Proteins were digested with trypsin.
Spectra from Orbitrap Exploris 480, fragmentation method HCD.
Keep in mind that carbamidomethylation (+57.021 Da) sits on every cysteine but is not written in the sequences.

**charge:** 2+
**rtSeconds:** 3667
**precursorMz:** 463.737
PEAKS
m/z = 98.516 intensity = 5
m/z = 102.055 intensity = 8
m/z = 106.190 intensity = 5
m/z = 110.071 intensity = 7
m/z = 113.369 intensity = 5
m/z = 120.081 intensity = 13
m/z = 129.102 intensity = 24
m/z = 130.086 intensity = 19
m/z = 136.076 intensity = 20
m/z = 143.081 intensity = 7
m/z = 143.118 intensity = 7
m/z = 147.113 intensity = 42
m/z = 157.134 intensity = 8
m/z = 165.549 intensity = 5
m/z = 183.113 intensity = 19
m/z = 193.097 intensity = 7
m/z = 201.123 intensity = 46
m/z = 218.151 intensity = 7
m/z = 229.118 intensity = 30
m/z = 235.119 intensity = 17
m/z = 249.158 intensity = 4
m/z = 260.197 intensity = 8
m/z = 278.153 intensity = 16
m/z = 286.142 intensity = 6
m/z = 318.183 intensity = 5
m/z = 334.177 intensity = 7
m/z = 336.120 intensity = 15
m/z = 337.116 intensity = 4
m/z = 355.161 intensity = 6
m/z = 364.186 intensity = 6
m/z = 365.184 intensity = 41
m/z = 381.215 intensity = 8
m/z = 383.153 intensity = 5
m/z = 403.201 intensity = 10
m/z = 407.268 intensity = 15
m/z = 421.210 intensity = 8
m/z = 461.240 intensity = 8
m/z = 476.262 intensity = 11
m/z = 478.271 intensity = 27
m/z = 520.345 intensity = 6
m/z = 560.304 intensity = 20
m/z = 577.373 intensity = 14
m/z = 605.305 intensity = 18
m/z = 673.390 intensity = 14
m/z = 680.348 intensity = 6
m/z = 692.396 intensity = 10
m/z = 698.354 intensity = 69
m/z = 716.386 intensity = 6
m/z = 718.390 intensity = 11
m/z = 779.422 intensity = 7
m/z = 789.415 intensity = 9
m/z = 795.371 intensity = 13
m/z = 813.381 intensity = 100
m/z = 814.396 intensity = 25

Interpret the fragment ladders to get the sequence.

The precursor's neutral mass is 925.459 Da, given m/z 463.737 and charge 2+.

y ladder from the C-terminus, baseline water + proton = 19.018:
y1 147.113: +128.095 = K
y2 278.153: +131.040 = M
y3 365.184: +87.031 = S
y4 478.271: +113.087 = L/I
y6 698.354: +220.083 = a gap, perhaps G + Y
y7 813.381: +115.027 = D
The last y ion falls 113.09 short of MH+, which corresponds to L/I

b ladder, starting at 1.007 for a proton, read from the N-terminus:
b2 229.118: +228.111 = a gap, perhaps D + L/I, or E + V, or M + P
b3 286.142: +57.024 = G

Between the cleavages of b 286.142 and y 478.271, by the precursor mass: 163.06 = Y

Peptide match LDGYLSMK; calc. mass 925.458 Da. These steps cannot tell L from I.

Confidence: 99%
Peaks accounted for: 813.381 (y7) | 698.354 (y6) | 201.123 (a2) | 147.113 (y1) | 365.184 (y3) | 229.118 (b2) | 478.271 (y4) | 129.102 (y1-H2O) | 136.076 (immonium Y) | 130.086 (y1-NH3) | 278.153 (y2) | 336.120 (internal DGY) | 795.371 (y7-H2O) | 461.240 (y4-NH3) | 421.210 (internal GYLS) | 334.177 (internal GYL) | 286.142 (b3) | 680.348 (y6-H2O) | 364.186 (internal YLS)